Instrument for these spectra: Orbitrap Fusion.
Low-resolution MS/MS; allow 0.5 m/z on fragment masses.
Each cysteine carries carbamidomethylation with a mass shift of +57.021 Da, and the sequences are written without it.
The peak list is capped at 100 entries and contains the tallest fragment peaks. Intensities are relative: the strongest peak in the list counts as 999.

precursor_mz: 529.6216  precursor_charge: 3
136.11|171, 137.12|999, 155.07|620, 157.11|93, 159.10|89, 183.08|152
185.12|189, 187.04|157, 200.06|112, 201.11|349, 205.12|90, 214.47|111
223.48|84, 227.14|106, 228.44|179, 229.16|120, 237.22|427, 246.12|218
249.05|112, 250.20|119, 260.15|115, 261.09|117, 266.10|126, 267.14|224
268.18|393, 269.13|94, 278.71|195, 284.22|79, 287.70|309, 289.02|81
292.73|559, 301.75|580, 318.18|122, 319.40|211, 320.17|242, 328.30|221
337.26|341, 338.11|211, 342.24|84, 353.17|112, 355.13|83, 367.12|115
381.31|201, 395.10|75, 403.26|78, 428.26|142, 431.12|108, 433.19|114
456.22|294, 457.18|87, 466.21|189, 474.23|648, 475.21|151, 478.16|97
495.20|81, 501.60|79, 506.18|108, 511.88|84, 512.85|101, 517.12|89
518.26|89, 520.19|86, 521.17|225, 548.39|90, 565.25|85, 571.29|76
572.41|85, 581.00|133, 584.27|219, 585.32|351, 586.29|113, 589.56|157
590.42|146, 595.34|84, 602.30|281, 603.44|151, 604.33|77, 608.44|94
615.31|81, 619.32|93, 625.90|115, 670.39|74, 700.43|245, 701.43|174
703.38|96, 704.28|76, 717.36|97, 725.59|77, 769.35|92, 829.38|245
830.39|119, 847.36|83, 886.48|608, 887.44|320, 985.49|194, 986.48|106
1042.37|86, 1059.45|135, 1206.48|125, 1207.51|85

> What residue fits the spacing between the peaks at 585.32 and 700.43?
The observed gap, 115.11, agrees with the residue mass of aspartate (D), 115.03.

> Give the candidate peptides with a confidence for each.
1. K(+8)AEHQVGEDGFLLK(+8), very strong, 99%

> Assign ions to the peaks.
- y1, 155.07
- y2, 268.18
- y3, 381.31
- y5, 585.32
- y6, 700.43
- y7, 829.38
- y8, 886.48
- y9, 985.49
- y11 2+, 625.90
- b3, 337.26
- b4, 474.23
- b5, 602.30
- b5 2+, 301.75
- b9 2+, 501.60
- b10, 1059.45
- b11, 1206.48
- y1-H2O, 137.12
- y2-H2O, 250.20
- b3-NH3, 320.17
- b4-H2O, 456.22
- b5-H2O, 584.27
- b4 iso1, 475.21
- y5 iso1, 586.29
- y7 iso1, 830.39
- y9 iso1, 986.48
- b11 iso1, 1207.51